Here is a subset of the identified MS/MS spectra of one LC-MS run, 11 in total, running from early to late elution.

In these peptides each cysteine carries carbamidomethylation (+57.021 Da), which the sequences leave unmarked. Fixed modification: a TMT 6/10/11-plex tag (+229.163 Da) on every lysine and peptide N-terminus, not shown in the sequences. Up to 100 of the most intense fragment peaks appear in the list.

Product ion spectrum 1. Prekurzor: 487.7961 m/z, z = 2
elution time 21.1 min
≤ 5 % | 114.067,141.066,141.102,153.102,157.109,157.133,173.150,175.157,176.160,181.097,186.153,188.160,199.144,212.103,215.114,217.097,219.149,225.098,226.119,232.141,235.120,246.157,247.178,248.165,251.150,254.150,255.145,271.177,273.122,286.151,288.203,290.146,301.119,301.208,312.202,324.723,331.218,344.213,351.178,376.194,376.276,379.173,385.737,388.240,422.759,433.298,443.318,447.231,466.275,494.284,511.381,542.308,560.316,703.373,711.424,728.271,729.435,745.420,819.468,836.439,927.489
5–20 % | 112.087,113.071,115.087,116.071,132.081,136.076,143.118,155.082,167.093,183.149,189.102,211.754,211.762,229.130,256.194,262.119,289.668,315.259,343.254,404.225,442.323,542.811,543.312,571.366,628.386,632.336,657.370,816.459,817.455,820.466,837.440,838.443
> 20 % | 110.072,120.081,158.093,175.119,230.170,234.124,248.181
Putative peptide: IVEGTAR
Conf.: 99%
PTMs: only the fixed ones
Calculated monoisotopic mass: 973.5759 Da
Matched intensity: 25%
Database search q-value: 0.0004
Residues the ladder does not order: none
Ion assignments: 175.12 = y_1, 246.16 = y_2, 404.23 = y_4, 632.34 = y_6, 343.25 = b_1, 442.32 = b_2, 571.37 = b_3, 628.39 = b_4, 729.44 = b_5, 157.11 = y_1-H2O, 158.09 = y_1-NH3, 229.13 = y_2-NH3, 711.42 = b_5-H2O, 315.26 = a_1, 112.09 = R-NH3 immonium, 230.17 = cleaved tag

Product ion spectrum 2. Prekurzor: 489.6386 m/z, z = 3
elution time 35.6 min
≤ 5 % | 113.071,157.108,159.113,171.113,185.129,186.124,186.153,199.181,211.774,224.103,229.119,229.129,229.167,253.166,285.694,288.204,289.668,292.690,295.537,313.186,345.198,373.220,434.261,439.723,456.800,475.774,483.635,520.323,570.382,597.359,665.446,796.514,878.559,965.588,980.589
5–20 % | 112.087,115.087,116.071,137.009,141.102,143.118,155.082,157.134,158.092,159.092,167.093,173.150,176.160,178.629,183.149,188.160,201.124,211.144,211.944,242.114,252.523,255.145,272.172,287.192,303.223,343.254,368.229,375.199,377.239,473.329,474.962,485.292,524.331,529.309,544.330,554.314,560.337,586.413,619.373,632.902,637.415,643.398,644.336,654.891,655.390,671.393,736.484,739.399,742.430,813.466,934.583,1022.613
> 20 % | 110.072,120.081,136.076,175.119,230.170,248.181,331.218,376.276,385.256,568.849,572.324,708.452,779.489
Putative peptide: TPGSVAALRPLR
Conf.: 99%
PTMs: only the fixed ones
Calculated monoisotopic mass: 1465.8932 Da
Matched intensity: 51%
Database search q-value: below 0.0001
Protein's organism: Synechococcus elongatus
Residues the ladder does not order: L8-R9
Ion assignments: 175.12 = y_1, 288.20 = y_2, 385.26 = y_3, 796.51 = y_7, 520.32 = y_10 2+, 568.85 = y_11 2+, 331.22 = b_1, 485.29 = b_3, 572.32 = b_4, 671.39 = b_5, 742.43 = b_6, 813.47 = b_7, 157.11 = y_1-H2O, 158.09 = y_1-NH3, 368.23 = y_3-NH3, 524.33 = y_4-NH3, 637.42 = y_5-NH3, 708.45 = y_6-NH3, 779.49 = y_7-NH3, 878.56 = y_8-NH3, 965.59 = y_9-NH3, 1022.61 = y_10-NH3, 560.34 = y_11-NH3 2+, 554.31 = b_4-H2O, 303.22 = a_1, 544.33 = a_4, 643.40 = a_5, 483.64 = p-H2O 3+, 224.10 = internal-PGS-H2O, 242.11 = internal-PGS, 112.09 = R-NH3 immonium, 230.17 = cleaved tag

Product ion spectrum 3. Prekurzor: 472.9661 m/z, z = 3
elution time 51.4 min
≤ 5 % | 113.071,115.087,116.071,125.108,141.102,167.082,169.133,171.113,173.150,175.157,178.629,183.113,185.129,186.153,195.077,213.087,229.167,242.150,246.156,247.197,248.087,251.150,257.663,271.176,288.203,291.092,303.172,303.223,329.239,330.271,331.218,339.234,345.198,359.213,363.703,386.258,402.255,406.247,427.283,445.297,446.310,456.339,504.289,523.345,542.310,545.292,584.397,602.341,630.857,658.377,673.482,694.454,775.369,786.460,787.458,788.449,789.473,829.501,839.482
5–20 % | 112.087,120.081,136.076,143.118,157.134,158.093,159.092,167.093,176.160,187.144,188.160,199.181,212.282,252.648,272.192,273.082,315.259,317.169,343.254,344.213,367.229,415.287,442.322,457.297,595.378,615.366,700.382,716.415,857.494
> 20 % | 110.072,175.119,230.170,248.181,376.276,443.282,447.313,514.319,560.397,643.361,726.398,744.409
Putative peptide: NVAETIIAK
Conf.: 99%
PTMs: only the fixed ones
Calculated monoisotopic mass: 1415.8754 Da
Matched intensity: 55%
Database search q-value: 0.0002
Protein's organism: Synechococcus elongatus
Residues the ladder does not order: none
Ion assignments: 376.28 = y_1, 447.31 = y_2, 560.40 = y_3, 673.48 = y_4, 344.21 = b_1, 443.28 = b_2, 514.32 = b_3, 643.36 = b_4, 744.41 = b_5, 857.49 = b_6, 272.19 = y_3-NH3 2+, 726.40 = b_5-H2O, 839.48 = b_6-H2O, 415.29 = a_2, 615.37 = a_4, 716.42 = a_5, 829.50 = a_6, 143.12 = internal-VA-CO, 157.13 = internal-IA-CO, 171.11 = internal-VA, 185.13 = internal-IA, 230.17 = cleaved tag

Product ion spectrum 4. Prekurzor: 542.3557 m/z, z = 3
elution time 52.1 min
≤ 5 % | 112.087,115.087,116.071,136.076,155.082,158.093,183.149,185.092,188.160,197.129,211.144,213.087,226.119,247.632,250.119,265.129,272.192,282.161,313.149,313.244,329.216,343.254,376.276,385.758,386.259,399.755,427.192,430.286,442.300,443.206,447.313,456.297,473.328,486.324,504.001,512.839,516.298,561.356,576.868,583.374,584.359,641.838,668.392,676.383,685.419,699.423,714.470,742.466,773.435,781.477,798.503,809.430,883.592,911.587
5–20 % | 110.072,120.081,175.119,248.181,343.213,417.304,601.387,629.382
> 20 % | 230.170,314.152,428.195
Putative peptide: RVAELLIQKP
Conf.: 90%
PTMs: only the fixed ones
Calculated monoisotopic mass: 1624.0442 Da
Matched intensity: 21%
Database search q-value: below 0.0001
Residues the ladder does not order: R1-E4
Ion assignments: 116.07 = y_1, 473.33 = y_2, 601.39 = y_3, 714.47 = y_4, 685.42 = b_4, 343.21 = b_4 2+, 798.50 = b_5, 399.76 = b_5 2+, 911.59 = b_6, 456.30 = b_6 2+, 512.84 = b_7 2+, 576.87 = b_8 2+, 583.37 = y_3-H2O, 584.36 = y_3-NH3, 668.39 = b_4-NH3, 781.48 = b_5-NH3, 883.59 = a_6, 112.09 = R-NH3 immonium, 230.17 = cleaved tag

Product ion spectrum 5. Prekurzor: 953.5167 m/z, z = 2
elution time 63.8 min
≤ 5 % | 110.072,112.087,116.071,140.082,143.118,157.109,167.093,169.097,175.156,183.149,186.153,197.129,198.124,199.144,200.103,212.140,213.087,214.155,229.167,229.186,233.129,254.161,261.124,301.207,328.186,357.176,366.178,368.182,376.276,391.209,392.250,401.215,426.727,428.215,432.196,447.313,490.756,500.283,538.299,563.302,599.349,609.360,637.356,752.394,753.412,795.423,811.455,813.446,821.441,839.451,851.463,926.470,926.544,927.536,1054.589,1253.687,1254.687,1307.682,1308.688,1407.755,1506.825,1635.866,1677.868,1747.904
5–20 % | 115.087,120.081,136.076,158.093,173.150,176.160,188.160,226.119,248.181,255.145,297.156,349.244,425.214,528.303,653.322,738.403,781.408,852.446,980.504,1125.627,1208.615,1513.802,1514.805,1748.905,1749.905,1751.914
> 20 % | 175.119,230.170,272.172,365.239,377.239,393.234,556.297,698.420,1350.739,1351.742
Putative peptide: YYPQAQIDVVVEPR
Conf.: 99%
PTMs: only the fixed ones
Calculated monoisotopic mass: 1905.0199 Da
Matched intensity: 73%
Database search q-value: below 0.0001
Residues the ladder does not order: none
Ion assignments: 175.12 = y_1, 272.17 = y_2, 401.22 = y_3, 500.28 = y_4, 599.35 = y_5, 698.42 = y_6, 813.45 = y_7, 1054.59 = y_9, 1125.63 = y_10, 1253.69 = y_11, 1350.74 = y_12, 1513.80 = y_13, 393.23 = b_1, 556.30 = b_2, 781.41 = b_4, 852.45 = b_5, 980.50 = b_6, 1208.62 = b_8, 1307.68 = b_9, 157.11 = y_1-H2O, 158.09 = y_1-NH3, 254.16 = y_2-H2O, 255.15 = y_2-NH3, 365.24 = a_1, 528.30 = a_2, 753.41 = a_4, 198.12 = internal-PQ-CO, 199.14 = internal-VV, 200.10 = internal-QA, 226.12 = internal-PQ, 233.13 = internal-YP-CO, 261.12 = internal-YP, 297.16 = internal-PQA, 328.19 = internal-IDV, 357.18 = internal-QID, 425.21 = internal-PQAQ, 428.22 = internal-AQID, 538.30 = internal-PQAQI, 653.32 = internal-PQAQID, 112.09 = R-NH3 immonium, 136.08 = Y immonium, 230.17 = cleaved tag, 1254.69 = y_11 isotope, 1308.69 = b_9 isotope, 1351.74 = y_12 isotope

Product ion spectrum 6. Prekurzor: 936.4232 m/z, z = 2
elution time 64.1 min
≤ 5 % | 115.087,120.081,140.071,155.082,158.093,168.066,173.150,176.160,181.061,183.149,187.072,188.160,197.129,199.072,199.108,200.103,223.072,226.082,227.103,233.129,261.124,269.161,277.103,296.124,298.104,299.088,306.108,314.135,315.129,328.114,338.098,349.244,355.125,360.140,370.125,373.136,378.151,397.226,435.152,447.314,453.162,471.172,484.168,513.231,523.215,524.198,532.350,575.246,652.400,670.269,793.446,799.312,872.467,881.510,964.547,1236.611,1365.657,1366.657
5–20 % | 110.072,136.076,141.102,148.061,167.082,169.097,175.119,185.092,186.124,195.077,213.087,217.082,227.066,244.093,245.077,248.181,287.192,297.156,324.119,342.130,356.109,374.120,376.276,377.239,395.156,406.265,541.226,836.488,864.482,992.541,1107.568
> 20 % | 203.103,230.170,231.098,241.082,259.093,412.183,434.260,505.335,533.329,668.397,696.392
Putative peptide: GFVYPAQDEEETEE
Conf.: 99%
PTMs: only the fixed ones
Calculated monoisotopic mass: 1870.8312 Da
Matched intensity: 74%
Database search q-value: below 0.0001
Protein's organism: Synechococcus elongatus
Residues the ladder does not order: none
Ion assignments: 148.06 = y_1, 277.10 = y_2, 378.15 = y_3, 287.19 = b_1, 434.26 = b_2, 533.33 = b_3, 696.39 = b_4, 793.45 = b_5, 864.48 = b_6, 992.54 = b_7, 1107.57 = b_8, 1236.61 = b_9, 1365.66 = b_10, 259.09 = y_2-H2O, 360.14 = y_3-H2O, 406.27 = a_2, 505.34 = a_3, 668.40 = a_4, 836.49 = a_6, 964.55 = a_7, 141.10 = internal-PA-CO, 169.10 = internal-PA, 200.10 = internal-AQ, 203.10 = internal-ET-CO, 213.09 = internal-ET-H2O, 217.08 = internal-DE-CO, 227.07 = internal-DE-H2O, 231.10 = internal-ET, 233.13 = internal-YP-CO, 244.09 = internal-QD, 245.08 = internal-DE, 261.12 = internal-YP, 297.16 = internal-PAQ, 315.13 = internal-AQD, 355.13 = internal-QDE-H2O, 356.11 = internal-DEE-H2O, 373.14 = internal-QDE, 374.12 = internal-DEE, 412.18 = internal-PAQD, 541.23 = internal-PAQDE, 670.27 = internal-PAQDEE, 120.08 = F immonium, 136.08 = Y immonium, 230.17 = cleaved tag, 1366.66 = b_10 isotope

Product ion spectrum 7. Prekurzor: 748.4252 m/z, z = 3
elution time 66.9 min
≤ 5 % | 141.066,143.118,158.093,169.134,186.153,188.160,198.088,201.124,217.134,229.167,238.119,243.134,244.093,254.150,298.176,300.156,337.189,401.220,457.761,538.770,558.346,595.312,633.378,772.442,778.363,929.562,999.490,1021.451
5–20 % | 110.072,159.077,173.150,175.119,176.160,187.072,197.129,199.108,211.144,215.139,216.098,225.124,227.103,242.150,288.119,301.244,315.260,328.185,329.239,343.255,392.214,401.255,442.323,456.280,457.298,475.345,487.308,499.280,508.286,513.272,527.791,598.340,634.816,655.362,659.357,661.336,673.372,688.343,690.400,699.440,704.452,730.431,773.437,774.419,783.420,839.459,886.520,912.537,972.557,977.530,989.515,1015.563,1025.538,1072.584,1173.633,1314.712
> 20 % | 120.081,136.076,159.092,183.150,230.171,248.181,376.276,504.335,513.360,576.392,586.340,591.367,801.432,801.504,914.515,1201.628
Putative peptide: INESQLTGELQPLSQK
Conf.: 99%
PTMs: only the fixed ones
Calculated monoisotopic mass: 2242.2575 Da
Matched intensity: 50%
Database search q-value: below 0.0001
Residues the ladder does not order: none
Ion assignments: 376.28 = y_1, 504.34 = y_2, 591.37 = y_3, 704.45 = y_4, 801.50 = y_5, 401.26 = y_5 2+, 929.56 = y_6, 343.26 = b_1, 457.30 = b_2, 586.34 = b_3, 673.37 = b_4, 801.43 = b_5, 914.52 = b_6, 1015.56 = b_7, 1072.58 = b_8, 1201.63 = b_9, 1314.71 = b_10, 487.31 = y_2-NH3, 912.54 = y_6-NH3, 456.28 = y_6-H2O 2+, 655.36 = b_4-H2O, 783.42 = b_5-H2O, 315.26 = a_1, 558.35 = a_3, 773.44 = a_5, 886.52 = a_6, 1173.63 = a_9, 288.12 = internal-TGE, 298.18 = internal-PLS, 300.16 = internal-GEL, 230.17 = cleaved tag

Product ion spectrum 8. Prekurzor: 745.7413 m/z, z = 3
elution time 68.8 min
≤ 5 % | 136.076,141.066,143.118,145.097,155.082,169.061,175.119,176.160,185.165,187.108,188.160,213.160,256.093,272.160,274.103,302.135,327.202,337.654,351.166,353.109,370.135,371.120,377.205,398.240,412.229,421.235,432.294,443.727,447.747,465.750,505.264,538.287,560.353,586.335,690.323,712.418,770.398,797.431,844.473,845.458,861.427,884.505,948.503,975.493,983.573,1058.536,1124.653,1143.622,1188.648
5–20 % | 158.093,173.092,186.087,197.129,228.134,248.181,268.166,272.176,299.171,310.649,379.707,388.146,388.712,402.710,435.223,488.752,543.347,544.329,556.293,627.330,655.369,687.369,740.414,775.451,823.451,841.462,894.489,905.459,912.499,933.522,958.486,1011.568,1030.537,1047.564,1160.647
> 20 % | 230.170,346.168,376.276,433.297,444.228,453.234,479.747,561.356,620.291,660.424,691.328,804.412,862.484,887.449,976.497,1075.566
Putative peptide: M[Oxidation]QDAITAVINASDVQGK
Conf.: 99%
PTMs: oxidation on M1
Calculated monoisotopic mass: 2234.1982 Da
Matched intensity: 67%
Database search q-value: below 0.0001
Protein's organism: Synechococcus sp.
Residues the ladder does not order: none
Ion assignments: 376.28 = y_1, 433.30 = y_2, 561.36 = y_3, 660.42 = y_4, 775.45 = y_5, 862.48 = y_6, 933.52 = y_7, 1047.56 = y_8, 1160.65 = y_9, 377.21 = b_1, 505.26 = b_2, 620.29 = b_3, 691.33 = b_4, 804.41 = b_5, 905.46 = b_6, 976.50 = b_7, 1075.57 = b_8, 1188.65 = b_9, 543.35 = y_3-H2O, 544.33 = y_3-NH3, 844.47 = y_6-H2O, 845.46 = y_6-NH3, 1030.54 = y_8-NH3, 1143.62 = y_9-NH3, 556.29 = b_3-CH4SO, 627.33 = b_4-CH4SO, 740.41 = b_5-CH4SO, 841.46 = b_6-CH4SO, 887.45 = b_6-H2O, 912.50 = b_7-CH4SO, 958.49 = b_7-H2O, 1011.57 = b_8-CH4SO, 1058.54 = b_8-NH3, 1124.65 = b_9-CH4SO, 948.50 = a_7, 145.10 = internal-TA-CO, 155.08 = internal-TA-H2O, 158.09 = internal-NA-CO, 173.09 = internal-TA, 185.17 = internal-VI-CO, 186.09 = internal-NA, 213.16 = internal-VI, 228.13 = internal-IN, 256.09 = internal-ASD-H2O, 272.16 = internal-TAV, 274.10 = internal-ASD, 299.17 = internal-INA, 302.14 = internal-SDV, 327.20 = internal-VIN, 388.15 = internal-NASD, 398.24 = internal-AVIN, 230.17 = cleaved tag

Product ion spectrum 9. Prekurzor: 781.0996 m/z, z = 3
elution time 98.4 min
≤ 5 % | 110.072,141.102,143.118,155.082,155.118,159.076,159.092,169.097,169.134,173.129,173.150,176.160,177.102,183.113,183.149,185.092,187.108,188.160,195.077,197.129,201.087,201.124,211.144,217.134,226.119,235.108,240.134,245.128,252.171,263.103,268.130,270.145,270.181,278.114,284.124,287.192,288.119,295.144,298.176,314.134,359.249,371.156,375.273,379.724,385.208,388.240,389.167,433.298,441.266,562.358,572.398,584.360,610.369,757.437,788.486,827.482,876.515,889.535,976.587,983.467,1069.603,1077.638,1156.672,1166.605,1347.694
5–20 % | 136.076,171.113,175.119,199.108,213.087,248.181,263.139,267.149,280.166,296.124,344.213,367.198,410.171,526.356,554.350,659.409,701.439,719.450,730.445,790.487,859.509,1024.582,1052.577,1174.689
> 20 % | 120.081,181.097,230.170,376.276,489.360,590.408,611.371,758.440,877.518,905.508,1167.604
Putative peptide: GGPLGFFFDPTVSAETIK
Conf.: 99%
PTMs: only the fixed ones
Calculated monoisotopic mass: 2340.2771 Da
Matched intensity: 86%
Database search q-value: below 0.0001
Residues the ladder does not order: none
Ion assignments: 376.28 = y_1, 489.36 = y_2, 590.41 = y_3, 719.45 = y_4, 790.49 = y_5, 877.52 = y_6, 976.59 = y_7, 1077.64 = y_8, 1174.69 = y_9, 287.19 = b_1, 344.21 = b_2, 441.27 = b_3, 554.35 = b_4, 611.37 = b_5, 758.44 = b_6, 905.51 = b_7, 1052.58 = b_8, 1167.60 = b_9, 359.25 = y_1-NH3, 572.40 = y_3-H2O, 701.44 = y_4-H2O, 859.51 = y_6-H2O, 1156.67 = y_9-H2O, 1347.69 = b_11-H2O, 526.36 = a_4, 730.45 = a_6, 1024.58 = a_8, 143.12 = internal-LG-CO, 155.08 = internal-GP, 159.08 = internal-SA, 169.10 = internal-VS-H2O, 171.11 = internal-LG, 173.13 = internal-TV-CO, 181.10 = internal-PT-H2O, 183.11 = internal-TV-H2O, 183.15 = internal-PL-CO, 185.09 = internal-DP-CO, 187.11 = internal-VS, 199.11 = internal-PT, 201.09 = internal-AE, 201.12 = internal-TV, 211.14 = internal-PL, 213.09 = internal-DP, 235.11 = internal-FD-CO, 263.10 = internal-FD, 267.15 = internal-FF-CO, 280.17 = internal-PTV-H2O, 288.12 = internal-SAE, 295.14 = internal-FF, 296.12 = internal-DPT-H2O, 298.18 = internal-PTV, 314.13 = internal-DPT, 385.21 = internal-PTVS, 389.17 = internal-SAET, 410.17 = internal-FFD, 120.08 = F immonium, 230.17 = cleaved tag

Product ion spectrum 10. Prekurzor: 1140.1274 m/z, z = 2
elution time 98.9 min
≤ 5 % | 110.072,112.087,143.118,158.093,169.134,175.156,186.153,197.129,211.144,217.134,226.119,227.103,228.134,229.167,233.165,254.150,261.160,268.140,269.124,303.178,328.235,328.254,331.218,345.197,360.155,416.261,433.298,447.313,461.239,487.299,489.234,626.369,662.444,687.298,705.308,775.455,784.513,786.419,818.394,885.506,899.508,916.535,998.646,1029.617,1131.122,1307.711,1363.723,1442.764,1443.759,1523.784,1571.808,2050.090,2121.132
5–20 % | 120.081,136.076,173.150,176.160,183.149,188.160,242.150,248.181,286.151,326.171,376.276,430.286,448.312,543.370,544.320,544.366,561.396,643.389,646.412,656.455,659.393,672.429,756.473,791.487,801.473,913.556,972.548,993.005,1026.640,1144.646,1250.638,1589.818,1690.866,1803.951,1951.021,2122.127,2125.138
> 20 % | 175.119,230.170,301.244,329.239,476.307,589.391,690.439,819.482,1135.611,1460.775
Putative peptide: VFLTEPLDYSELVGAIQR
Conf.: 99%
PTMs: only the fixed ones
Calculated monoisotopic mass: 2278.2412 Da
Matched intensity: 78%
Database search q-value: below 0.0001
Protein's organism: Synechococcus elongatus
Residues the ladder does not order: S10-E11
Ion assignments: 175.12 = y_1, 303.18 = y_2, 416.26 = y_3, 487.30 = y_4, 544.32 = y_5, 643.39 = y_6, 756.47 = y_7, 972.55 = y_9, 1135.61 = y_10, 1250.64 = y_11, 1363.72 = y_12, 1460.78 = y_13, 1589.82 = y_14, 1690.87 = y_15, 1803.95 = y_16, 1951.02 = y_17, 329.24 = b_1, 476.31 = b_2, 589.39 = b_3, 690.44 = b_4, 819.48 = b_5, 916.54 = b_6, 1029.62 = b_7, 1144.65 = b_8, 1307.71 = b_9, 1523.78 = b_11, 158.09 = y_1-NH3, 286.15 = y_2-NH3, 626.37 = y_6-NH3, 1442.76 = y_13-H2O, 1443.76 = y_13-NH3, 1571.81 = y_14-H2O, 672.43 = b_4-H2O, 801.47 = b_5-H2O, 301.24 = a_1, 448.31 = a_2, 561.40 = a_3, 662.44 = a_4, 791.49 = a_5, 1131.12 = p-H2O 2+, 183.15 = internal-PL-CO, 211.14 = internal-PL, 227.10 = internal-EP, 228.13 = internal-VGA, 233.17 = internal-FL-CO, 242.15 = internal-IQ, 261.16 = internal-FL, 326.17 = internal-PLD, 489.23 = internal-PLDY, 705.31 = internal-PLDYSE, 112.09 = R-NH3 immonium, 120.08 = F immonium, 136.08 = Y immonium, 230.17 = cleaved tag

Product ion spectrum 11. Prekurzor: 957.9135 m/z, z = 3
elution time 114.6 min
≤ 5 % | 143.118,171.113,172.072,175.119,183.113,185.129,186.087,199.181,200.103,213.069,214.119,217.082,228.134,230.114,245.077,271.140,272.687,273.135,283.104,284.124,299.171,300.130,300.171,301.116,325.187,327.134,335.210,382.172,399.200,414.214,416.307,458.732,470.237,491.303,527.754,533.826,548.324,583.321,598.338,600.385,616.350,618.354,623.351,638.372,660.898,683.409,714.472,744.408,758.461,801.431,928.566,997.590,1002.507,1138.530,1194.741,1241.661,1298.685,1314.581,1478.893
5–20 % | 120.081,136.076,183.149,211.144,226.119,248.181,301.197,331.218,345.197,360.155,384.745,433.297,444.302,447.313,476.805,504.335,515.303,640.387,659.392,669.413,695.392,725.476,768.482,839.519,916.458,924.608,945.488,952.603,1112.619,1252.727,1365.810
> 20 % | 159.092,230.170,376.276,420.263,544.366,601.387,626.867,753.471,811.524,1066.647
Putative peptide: TIPQVALNWLIAQGNVIPIPGAK
Conf.: 99%
PTMs: only the fixed ones
Calculated monoisotopic mass: 2870.7152 Da
Matched intensity: 57%
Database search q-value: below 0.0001
Protein's organism: Synechococcus elongatus
Residues the ladder does not order: P3-Q4, A12-Q13, G14-V16
Ion assignments: 376.28 = y_1, 447.31 = y_2, 504.34 = y_3, 601.39 = y_4, 301.20 = y_4 2+, 714.47 = y_5, 811.52 = y_6, 924.61 = y_7, 1194.74 = y_10, 331.22 = b_1, 444.30 = b_2, 669.41 = b_4, 768.48 = b_5, 839.52 = b_6, 952.60 = b_7, 1066.65 = b_8, 1252.73 = b_9, 1365.81 = b_10, 1478.89 = b_11, 416.31 = a_2, 143.12 = internal-VA-CO, 171.11 = internal-VA, 172.07 = internal-GN, 183.15 = internal-IP-CO, 185.13 = internal-AL, 186.09 = internal-QG, 200.10 = internal-AQ, 211.14 = internal-IP, 214.12 = internal-NV, 226.12 = internal-PQ, 228.13 = internal-QV, 271.14 = internal-GNV, 299.17 = internal-QVA, 300.13 = internal-QGN, 300.17 = internal-WL, 325.19 = internal-PQV, 399.20 = internal-QGNV, 414.21 = internal-LNW, 623.35 = internal-PQVALN, 159.09 = W immonium, 230.17 = cleaved tag

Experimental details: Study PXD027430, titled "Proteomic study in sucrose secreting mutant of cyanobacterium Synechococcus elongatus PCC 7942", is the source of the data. The sample derives from Synechococcus elongatus PCC 7942 = FACHB-805. Recorded for this sample: strain: PCC 7942. The protease here was trypsin. Which instrument? Q Exactive HF.